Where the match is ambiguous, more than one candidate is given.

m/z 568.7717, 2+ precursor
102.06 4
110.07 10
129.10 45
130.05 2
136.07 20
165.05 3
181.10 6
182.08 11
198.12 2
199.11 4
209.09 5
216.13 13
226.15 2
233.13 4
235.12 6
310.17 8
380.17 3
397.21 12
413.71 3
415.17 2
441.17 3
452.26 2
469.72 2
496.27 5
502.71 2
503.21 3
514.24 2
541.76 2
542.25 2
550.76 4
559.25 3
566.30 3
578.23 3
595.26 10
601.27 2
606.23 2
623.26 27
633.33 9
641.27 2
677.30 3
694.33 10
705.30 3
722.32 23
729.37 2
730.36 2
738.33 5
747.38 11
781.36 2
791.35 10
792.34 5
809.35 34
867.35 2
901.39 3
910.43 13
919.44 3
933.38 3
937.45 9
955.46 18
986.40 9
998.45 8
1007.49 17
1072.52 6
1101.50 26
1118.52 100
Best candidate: EPYNHVSKY
Posterior probability: 0.99
Modifications: none
Elemental formula: C52H73N13O16
Bond coverage: 8 of 8
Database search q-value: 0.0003
Order taken from the database: none
Matched peaks: 182.08 [y1], 310.17 [y2], 397.21 [y3], 496.27 [y4], 633.33 [y5], 747.38 [y6], 910.43 [y7], 1007.49 [y8], 641.27 [b5], 955.46 [b8], 729.37 [y6-18], 209.09 [b2-18], 623.26 [b5-18], 722.32 [b6-18], 809.35 [b7-18], 937.45 [b8-18], 469.72 [b8-17^2], 102.06 [a1], 199.11 [a2], 198.12 [internal SK-18], 216.13 [internal SK], 415.17 [internal YNH], 452.26 [internal HVSK], 514.24 [internal YNHV], 110.07 [imm H], 136.07 [imm Y]

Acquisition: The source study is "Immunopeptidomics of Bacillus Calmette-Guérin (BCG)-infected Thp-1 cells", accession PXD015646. Sample conditions: organism: Homo sapiens infected with Mycobacterium bovis BCG; strain: THP-1; material: macrophage-like cells (PMA-differentiated); treatment: infection with BCG-GFP; extract: HLA class I-bound peptides (W6/32 immunoprecipitation); fraction: pooled odd HPLC fractions. No digest: the peptides were measured without adding a protease. The instrument used was Orbitrap Fusion Lumos.